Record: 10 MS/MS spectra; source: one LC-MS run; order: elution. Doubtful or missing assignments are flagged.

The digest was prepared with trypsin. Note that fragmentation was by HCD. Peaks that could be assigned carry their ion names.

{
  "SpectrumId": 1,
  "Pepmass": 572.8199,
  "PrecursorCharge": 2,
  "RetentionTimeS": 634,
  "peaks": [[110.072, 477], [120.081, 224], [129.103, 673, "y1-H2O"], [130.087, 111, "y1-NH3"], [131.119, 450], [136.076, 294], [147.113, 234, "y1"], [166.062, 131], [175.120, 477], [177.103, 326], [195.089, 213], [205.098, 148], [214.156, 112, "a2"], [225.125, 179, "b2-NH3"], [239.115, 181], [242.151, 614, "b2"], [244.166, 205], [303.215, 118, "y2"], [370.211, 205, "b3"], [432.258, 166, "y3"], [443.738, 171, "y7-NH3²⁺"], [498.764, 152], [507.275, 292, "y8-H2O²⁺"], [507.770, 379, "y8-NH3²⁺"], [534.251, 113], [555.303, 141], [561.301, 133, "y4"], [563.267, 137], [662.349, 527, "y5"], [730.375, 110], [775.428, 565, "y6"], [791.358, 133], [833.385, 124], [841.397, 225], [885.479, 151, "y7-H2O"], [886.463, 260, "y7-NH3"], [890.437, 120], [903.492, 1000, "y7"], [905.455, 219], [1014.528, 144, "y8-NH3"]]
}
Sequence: IQQLTEERK 99%
Chemical formula: C48H85N15O17 | Share of listed intensity explained: 57%

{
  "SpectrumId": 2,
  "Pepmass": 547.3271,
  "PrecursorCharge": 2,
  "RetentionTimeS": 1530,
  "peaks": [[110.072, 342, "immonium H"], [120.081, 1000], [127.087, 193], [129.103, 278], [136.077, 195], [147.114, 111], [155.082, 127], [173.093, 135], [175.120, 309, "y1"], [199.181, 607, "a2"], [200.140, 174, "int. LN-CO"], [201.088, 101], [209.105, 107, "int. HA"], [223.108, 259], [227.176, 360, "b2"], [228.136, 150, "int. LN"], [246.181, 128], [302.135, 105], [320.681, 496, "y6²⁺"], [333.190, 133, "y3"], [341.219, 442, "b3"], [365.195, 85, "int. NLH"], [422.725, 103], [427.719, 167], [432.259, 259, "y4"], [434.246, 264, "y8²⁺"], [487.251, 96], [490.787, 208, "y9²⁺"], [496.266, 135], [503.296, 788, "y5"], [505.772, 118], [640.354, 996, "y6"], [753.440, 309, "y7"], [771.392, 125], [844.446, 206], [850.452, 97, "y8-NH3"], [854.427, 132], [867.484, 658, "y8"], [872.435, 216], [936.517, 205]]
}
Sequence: LLNLHAVASR 99%
Chemical formula: C48H84N16O13 | Share of listed intensity explained: 62%

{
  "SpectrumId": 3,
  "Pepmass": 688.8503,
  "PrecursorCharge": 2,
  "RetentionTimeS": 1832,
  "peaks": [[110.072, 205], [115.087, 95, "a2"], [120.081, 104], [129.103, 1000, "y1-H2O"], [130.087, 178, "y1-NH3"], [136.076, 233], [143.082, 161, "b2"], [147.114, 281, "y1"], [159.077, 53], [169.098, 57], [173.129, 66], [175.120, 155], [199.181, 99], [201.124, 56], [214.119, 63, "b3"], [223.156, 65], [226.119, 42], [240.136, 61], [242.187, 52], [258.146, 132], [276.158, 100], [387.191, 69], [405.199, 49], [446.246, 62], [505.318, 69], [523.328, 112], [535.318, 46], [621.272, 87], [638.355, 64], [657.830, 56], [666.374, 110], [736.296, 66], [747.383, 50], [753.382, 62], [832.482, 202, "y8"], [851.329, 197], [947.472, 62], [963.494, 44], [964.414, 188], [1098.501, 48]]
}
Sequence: AAASEDPSISSLTK 90%
Chemical formula: C57H97N15O24 | Share of listed intensity explained: 40%

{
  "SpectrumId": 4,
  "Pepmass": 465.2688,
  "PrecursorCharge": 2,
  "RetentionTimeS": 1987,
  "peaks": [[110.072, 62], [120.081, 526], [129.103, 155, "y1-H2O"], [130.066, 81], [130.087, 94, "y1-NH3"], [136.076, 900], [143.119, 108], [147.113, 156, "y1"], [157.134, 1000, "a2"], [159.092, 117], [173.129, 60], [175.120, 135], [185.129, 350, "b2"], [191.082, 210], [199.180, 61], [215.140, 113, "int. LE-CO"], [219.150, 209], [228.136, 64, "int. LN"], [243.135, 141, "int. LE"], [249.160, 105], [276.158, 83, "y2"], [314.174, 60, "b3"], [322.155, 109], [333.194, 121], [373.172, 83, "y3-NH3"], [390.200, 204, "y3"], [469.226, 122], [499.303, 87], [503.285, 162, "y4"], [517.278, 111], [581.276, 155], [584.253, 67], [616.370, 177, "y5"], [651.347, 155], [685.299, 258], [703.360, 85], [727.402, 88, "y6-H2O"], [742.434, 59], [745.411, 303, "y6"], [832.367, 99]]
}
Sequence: ALELLNEK 99%
Chemical formula: C41H72N10O14 | Share of listed intensity explained: 45%

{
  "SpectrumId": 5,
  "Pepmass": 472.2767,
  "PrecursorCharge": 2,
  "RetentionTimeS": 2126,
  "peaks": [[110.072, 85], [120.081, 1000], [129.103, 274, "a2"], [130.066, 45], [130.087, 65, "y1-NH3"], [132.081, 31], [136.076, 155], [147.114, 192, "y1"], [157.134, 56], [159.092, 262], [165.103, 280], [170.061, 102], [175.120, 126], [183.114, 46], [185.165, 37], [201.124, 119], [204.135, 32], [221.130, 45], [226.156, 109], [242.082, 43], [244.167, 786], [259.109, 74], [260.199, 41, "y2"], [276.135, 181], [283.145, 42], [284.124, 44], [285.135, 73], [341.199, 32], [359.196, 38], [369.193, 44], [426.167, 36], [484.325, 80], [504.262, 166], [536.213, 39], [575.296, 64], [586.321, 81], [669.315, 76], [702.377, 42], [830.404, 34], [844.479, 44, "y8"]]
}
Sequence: VGEVALDIK 90%
Chemical formula: C42H74N10O14 | Share of listed intensity explained: 12%

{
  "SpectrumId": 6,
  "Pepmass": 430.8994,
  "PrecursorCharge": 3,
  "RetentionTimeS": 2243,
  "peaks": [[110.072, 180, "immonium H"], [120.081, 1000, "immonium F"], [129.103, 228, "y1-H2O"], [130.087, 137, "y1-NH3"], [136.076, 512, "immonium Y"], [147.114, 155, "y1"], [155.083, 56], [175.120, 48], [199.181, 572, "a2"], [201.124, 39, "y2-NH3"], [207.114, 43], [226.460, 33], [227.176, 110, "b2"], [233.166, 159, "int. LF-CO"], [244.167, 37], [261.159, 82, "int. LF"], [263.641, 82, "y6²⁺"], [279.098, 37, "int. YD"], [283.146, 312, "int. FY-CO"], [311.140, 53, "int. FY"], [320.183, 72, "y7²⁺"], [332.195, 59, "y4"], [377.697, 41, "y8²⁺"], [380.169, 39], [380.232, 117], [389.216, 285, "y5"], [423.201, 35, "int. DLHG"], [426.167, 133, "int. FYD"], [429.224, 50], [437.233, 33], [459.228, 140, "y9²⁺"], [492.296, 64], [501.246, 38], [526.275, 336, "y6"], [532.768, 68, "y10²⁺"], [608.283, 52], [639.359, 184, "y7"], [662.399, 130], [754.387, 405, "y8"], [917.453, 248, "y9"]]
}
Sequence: LLFYDLHGGGAK 99%
Chemical formula: C61H91N15O16 | Share of listed intensity explained: 88%

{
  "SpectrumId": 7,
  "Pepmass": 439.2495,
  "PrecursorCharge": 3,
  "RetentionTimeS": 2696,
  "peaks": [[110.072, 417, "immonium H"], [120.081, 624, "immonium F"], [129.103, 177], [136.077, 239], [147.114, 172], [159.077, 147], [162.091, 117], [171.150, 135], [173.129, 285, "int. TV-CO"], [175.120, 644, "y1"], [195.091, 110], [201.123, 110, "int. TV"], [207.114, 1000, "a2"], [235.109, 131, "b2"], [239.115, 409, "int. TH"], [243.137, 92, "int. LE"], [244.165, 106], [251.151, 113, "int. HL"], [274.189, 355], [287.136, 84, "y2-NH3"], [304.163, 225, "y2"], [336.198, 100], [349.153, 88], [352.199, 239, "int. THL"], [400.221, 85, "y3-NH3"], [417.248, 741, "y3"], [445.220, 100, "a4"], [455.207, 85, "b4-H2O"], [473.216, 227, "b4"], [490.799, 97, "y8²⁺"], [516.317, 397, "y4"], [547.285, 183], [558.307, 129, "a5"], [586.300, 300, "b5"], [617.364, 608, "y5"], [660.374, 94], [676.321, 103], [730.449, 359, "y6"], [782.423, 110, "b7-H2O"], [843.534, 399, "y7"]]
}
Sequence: SFTHLITVLER 99%
Chemical formula: C60H98N16O17 | Share of listed intensity explained: 79%

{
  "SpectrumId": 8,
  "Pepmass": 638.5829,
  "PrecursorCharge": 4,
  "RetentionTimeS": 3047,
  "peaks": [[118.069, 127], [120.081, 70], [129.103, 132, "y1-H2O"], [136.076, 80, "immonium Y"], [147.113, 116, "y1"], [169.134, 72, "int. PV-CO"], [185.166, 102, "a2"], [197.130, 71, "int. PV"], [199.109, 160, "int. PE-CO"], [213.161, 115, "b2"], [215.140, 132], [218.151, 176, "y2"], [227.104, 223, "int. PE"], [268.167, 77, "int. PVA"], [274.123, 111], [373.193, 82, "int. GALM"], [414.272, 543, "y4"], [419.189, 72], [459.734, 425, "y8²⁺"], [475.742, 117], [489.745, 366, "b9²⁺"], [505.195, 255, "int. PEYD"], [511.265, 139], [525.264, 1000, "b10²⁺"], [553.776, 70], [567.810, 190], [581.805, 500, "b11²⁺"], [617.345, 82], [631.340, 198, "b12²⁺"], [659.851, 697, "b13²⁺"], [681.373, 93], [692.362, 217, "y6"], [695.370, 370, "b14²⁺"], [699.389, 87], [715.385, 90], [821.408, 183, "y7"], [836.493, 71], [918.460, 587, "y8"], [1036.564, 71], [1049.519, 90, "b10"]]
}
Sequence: LVAYHEAGHALVGALMPEYDPVAK 98%
Chemical formula: C117H179N29O33S | Share of listed intensity explained: 82%

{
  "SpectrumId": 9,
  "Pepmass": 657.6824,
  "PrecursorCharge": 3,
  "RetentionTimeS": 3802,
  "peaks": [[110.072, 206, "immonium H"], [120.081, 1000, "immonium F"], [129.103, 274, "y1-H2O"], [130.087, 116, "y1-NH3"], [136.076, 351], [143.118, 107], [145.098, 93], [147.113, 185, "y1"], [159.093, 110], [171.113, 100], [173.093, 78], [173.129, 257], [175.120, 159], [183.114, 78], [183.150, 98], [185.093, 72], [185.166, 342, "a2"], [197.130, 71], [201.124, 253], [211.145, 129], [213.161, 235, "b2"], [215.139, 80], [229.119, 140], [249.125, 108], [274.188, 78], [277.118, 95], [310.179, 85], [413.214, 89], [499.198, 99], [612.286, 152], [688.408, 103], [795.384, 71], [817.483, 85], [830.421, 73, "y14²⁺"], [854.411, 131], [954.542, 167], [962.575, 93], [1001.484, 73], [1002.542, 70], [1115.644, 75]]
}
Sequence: VLVLDEADHLLDMGFRK 60%; else something unlisted 40%

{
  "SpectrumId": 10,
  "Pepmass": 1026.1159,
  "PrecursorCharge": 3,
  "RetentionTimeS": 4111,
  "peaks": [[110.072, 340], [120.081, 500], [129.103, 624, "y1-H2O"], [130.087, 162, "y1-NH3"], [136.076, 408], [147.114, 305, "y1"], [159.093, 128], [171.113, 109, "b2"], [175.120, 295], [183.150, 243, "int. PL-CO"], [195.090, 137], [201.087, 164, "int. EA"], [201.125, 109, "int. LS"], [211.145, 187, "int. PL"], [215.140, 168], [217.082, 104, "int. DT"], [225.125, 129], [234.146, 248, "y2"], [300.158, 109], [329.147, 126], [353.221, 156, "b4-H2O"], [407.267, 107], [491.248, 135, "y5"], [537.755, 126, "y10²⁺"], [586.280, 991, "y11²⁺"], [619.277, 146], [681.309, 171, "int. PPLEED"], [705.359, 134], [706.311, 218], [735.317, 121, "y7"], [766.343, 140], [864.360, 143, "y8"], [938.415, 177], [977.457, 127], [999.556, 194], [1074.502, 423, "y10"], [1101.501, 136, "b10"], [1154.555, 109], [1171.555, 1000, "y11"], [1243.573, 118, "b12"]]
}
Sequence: LGLSIDEDEEAAEADTDMPPLEEDAGESK 90%
Chemical formula: C126H198N30O57S | Share of listed intensity explained: 61%